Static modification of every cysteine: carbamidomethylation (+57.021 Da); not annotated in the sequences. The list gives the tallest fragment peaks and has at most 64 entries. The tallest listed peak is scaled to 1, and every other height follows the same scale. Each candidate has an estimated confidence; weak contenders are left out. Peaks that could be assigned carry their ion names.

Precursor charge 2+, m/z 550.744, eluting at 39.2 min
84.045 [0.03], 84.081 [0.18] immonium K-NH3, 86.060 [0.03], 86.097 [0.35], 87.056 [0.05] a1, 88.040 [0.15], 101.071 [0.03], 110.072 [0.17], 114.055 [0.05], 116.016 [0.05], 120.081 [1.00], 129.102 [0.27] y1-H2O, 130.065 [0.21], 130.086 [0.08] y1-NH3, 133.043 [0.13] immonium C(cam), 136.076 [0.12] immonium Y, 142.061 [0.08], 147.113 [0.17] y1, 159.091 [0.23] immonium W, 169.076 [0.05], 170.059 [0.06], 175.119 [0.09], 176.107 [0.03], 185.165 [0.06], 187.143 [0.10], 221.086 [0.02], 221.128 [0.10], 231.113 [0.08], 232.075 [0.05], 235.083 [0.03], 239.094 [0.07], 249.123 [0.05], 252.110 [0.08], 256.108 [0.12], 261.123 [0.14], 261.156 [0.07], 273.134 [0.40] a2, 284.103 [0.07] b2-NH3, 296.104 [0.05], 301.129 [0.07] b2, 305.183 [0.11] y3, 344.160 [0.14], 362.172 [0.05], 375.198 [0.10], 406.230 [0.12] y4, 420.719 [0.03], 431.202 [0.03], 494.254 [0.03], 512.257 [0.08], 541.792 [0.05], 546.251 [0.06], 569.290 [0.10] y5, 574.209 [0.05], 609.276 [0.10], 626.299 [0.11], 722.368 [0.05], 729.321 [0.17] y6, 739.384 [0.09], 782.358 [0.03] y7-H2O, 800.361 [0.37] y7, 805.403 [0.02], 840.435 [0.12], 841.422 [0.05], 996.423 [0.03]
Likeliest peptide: NWACYTGTK [99%]
Modifications: only the fixed ones; Formula: C48H69N13O15S; Share of listed intensity explained: 37%; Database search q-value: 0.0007; Organism: Dreissena polymorpha; Precursor neutral mass: 1099.473 Da

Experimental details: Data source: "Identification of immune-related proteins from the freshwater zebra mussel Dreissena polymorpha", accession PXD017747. The sample analysed here came from Dreissena polymorpha. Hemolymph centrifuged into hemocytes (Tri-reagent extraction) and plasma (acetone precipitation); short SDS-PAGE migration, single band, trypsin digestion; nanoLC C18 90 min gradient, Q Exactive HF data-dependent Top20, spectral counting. The protease here was trypsin. The instrument in this experiment was Q Exactive HF.